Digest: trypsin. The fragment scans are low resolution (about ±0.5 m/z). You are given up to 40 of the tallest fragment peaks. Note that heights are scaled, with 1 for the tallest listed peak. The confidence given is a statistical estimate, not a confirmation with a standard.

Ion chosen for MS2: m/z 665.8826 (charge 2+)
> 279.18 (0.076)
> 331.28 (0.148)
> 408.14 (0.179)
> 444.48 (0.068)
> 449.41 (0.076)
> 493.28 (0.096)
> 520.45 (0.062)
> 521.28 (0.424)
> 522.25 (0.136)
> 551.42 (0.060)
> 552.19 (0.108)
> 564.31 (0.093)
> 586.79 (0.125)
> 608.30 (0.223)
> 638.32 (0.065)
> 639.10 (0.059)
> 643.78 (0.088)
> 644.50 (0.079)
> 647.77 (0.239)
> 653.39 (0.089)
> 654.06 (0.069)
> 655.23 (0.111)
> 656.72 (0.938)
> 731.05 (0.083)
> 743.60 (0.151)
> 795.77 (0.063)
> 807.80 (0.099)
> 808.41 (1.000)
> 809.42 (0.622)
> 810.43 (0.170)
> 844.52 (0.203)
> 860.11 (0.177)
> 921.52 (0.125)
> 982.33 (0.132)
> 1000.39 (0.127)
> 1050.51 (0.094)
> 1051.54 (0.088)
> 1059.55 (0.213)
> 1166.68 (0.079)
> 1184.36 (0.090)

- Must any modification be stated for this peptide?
  Negative.

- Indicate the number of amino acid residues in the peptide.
  Residues: 13.

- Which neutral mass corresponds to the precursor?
  Evaluating 2 × (m/z − 1.00728) gives 1329.751 Da.

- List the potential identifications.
  - ASISQTGELIALK (confidence 0.99)

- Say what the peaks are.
  656.72 parent-18(2+), 521.28 y10-18(2+), 1059.55 y10, 844.52 y8, 743.60 y7, 331.28 y3, 1000.39 b10, 586.79 y11(2+), 1166.68 b12-18, 444.48 y4